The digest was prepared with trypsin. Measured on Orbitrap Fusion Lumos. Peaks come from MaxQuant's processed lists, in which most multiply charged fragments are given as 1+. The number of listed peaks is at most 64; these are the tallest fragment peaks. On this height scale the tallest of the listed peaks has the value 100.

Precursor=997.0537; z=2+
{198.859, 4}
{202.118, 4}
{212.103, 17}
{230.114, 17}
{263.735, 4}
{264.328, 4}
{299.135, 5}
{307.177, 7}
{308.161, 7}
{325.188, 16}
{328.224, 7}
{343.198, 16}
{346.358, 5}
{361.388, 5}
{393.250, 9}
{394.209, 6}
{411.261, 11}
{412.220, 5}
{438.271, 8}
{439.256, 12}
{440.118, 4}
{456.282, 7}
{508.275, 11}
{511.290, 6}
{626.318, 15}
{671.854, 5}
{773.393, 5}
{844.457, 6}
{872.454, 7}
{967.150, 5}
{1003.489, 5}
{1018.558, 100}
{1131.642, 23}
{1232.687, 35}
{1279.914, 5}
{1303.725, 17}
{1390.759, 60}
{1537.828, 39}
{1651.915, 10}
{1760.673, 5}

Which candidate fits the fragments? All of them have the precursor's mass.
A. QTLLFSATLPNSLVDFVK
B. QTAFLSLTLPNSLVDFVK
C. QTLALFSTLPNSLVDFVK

QTLLFSATLPNSLVDFVK, choice A. The number of matched b and y ions is 11 for A, 6 for B and 7 for C.

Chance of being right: 99%
Assigned peaks: {"y3+": 393.25, "y4+": 508.28, "y9+": 1018.56, "y10+": 1131.64, "y11+": 1232.69, "y12+": 1303.73, "y13+": 1390.76, "y14+": 1537.83, "b2+": 230.11, "b3+": 343.20, "b4+": 456.28, "b2-H2O+": 212.10, "b3-H2O+": 325.19, "b4-H2O+": 438.27, "b4-NH3+": 439.26, "b8-H2O+": 844.46, "a2+": 202.12, "int PNS": 299.14, "int TLL": 328.22, "int LPNS": 412.22, "int PNSLV": 511.29, "int PNSLVD": 626.32}